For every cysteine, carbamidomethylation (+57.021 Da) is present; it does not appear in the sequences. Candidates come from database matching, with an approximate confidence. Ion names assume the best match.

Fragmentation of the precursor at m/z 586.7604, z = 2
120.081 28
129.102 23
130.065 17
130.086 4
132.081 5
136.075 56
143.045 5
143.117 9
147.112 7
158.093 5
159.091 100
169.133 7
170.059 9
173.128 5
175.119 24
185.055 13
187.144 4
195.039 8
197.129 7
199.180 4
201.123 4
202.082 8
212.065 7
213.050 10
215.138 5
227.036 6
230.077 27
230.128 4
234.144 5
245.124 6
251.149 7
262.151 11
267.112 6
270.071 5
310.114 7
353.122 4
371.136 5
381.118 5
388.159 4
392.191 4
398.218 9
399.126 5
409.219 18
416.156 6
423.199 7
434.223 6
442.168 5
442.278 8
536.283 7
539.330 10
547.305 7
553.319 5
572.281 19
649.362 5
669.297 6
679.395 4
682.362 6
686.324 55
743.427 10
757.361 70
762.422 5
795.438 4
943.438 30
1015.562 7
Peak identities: imm. F at 120.081; imm. Y at 136.075; y1-NH3 at 158.093; imm. W at 159.091; y1 at 175.119; a2 at 202.082; b2-H2O at 212.065; b2-NH3 at 213.050; b2 at 230.077; y2-NH3 at 245.124; y2 at 262.151; a3 at 388.159; y3-NH3 at 392.191; b3-NH3 at 399.126; y3 at 409.219; b3 at 416.156; y4 at 572.281; y5-NH3 at 669.297; y5 at 686.324; y6 at 757.361; y7 at 943.438
What it could be:
1) DNWANYFSR (confident, 99%)
Chemical formula: C53H69N15O16 | Monoisotopic mass: 1171.5047 Da | Precursor error: +1.3 ppm | Cleavages seen: 7 of 8 | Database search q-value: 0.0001 | Taxon: Homo sapiens | Observed mass: 1171.506 Da

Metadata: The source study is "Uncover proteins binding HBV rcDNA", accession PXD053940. Taxonomy: Homo sapiens. Host proteins taking part in repair of hepatitis B virus relaxed circular DNA into cccDNA were sought with an in vitro repair system. Streptavidin beads carrying biotinylated HBV rcDNA, or beads without rcDNA as control, were incubated with HepG2-NTCP-K7 cell extract, and the bound proteins were identified by mass spectrometry. Experimental condition: strain: HepG2-NTCP-K7; material: cell extract; time: 5 min; extract: streptavidin bead pull-down, urea elution. Proteolysis was carried out with trypsin. Precursors were fragmented using HCD; instrument: Orbitrap Exploris 480.